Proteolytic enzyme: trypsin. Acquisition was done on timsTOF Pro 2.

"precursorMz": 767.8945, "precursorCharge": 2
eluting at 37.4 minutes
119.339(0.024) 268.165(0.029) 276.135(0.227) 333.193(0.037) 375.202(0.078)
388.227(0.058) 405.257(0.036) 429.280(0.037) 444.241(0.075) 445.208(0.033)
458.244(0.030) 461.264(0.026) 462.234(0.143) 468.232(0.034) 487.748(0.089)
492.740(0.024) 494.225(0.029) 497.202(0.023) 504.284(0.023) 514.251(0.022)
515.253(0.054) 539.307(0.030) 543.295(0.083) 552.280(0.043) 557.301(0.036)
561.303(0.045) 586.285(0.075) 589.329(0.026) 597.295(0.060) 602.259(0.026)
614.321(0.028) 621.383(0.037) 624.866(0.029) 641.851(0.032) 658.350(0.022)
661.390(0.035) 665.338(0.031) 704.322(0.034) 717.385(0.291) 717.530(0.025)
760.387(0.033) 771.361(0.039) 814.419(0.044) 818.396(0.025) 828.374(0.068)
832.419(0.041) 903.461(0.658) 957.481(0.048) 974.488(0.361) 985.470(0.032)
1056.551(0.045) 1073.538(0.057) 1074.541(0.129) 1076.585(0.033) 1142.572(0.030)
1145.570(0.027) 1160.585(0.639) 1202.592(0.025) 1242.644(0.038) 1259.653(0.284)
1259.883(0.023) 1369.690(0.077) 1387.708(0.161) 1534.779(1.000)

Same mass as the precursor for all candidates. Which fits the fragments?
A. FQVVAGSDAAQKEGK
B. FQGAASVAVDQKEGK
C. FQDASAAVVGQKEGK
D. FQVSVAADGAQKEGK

The peptide is FQVSVAADGAQKEGK (D).

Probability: 0.99
Marked peaks:
ion	m/z
p	1534.779
y9	903.461
y12	1160.585
y10	974.488
y7	717.385
y13	1259.653
b2	276.135
y14	1387.708
b4	462.234
b11	1074.541
y10^2	487.748
b5-18	543.295
b3	375.202
y14-18	1369.690
y4-17	444.241
y11	1073.538
y10-17	957.481
b5	561.303
y11-17	1056.551
y8-18	814.419
y8	832.419
y13-17	1242.644
b4-17	445.208
y12-18	1142.572
b6-18	614.321
y4	461.264
y5	589.329
b8	818.396